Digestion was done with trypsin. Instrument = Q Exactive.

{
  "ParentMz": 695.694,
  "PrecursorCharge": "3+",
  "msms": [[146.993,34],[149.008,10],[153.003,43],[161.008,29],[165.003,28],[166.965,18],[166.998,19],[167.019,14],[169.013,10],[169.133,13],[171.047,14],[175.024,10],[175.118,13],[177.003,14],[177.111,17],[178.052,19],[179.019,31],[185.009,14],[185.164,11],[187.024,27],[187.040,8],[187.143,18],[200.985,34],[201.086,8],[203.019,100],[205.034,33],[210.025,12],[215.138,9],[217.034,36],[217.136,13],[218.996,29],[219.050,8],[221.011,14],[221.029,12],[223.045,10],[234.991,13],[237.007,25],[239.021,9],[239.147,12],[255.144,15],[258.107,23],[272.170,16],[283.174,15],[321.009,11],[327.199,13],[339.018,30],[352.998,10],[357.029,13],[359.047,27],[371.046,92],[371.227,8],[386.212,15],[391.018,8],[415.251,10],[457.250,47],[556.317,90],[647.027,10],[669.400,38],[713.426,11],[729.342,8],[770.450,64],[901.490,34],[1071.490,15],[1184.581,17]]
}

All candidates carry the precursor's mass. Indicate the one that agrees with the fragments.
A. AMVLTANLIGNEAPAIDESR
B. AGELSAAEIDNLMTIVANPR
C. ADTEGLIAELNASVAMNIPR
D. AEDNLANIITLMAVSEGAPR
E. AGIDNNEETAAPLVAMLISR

Answer B: AGELSAAEIDNLMTIVANPR.

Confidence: secure, 99%
What each peak is: y1 at 175.118; y2-NH3 at 255.144; b3 at 258.107; y2 at 272.170; y3 at 386.212; y4 at 457.250; y5 at 556.317; y6 at 669.400; b8 at 729.342; y7 at 770.450; y8 at 901.490; b11 at 1071.490; b12 at 1184.581